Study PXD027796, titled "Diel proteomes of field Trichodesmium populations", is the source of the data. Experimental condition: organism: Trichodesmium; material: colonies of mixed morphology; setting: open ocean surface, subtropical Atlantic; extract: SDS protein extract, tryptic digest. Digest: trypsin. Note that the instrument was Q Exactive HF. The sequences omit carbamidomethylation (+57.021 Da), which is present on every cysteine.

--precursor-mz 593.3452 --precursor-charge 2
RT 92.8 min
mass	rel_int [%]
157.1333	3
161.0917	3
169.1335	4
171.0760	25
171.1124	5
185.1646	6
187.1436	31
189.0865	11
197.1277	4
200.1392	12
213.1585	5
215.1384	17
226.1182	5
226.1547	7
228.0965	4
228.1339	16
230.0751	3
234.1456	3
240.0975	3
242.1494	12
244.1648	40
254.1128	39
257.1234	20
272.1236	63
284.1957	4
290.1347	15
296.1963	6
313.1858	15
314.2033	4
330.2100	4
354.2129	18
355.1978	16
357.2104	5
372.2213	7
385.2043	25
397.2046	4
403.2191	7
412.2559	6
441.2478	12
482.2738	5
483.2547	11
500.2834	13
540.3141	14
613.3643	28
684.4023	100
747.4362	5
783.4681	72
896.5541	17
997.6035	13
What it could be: {"STTLVALQQPK": "high, 99%"}
Modified residues: none
Elemental formula: C52H92N14O17
Mass error: -0.5 ppm
Share of listed intensity explained: 84%
Stretches of unproven order: S1-T2, P10-K11
Fragment assignments:
a2: 161.0917
b2-H2O: 171.0760
int(VA): 171.1124
int(LV-CO): 185.1646
int(TL-CO): 187.1436
b2: 189.0865
int(TL-H2O): 197.1277
int(LV): 213.1585
int(TL): 215.1384
int(QP): 226.1182
y2-H2O: 226.1547
int(LQ): 242.1494
y2: 244.1648
int(QQ): 257.1234
b3-H2O: 272.1236
int(LVA): 284.1957
b3: 290.1347
int(ALQ): 313.1858
y3-H2O: 354.2129
y3-NH3: 355.1978
y3: 372.2213
b4-H2O: 385.2043
b4: 403.2191
int(VALQ): 412.2559
int(ALQQ): 441.2478
y4-H2O: 482.2738
y4-NH3: 483.2547
y4: 500.2834
y5: 613.3643
y6: 684.4023
y7: 783.4681
y8: 896.5541
y9: 997.6035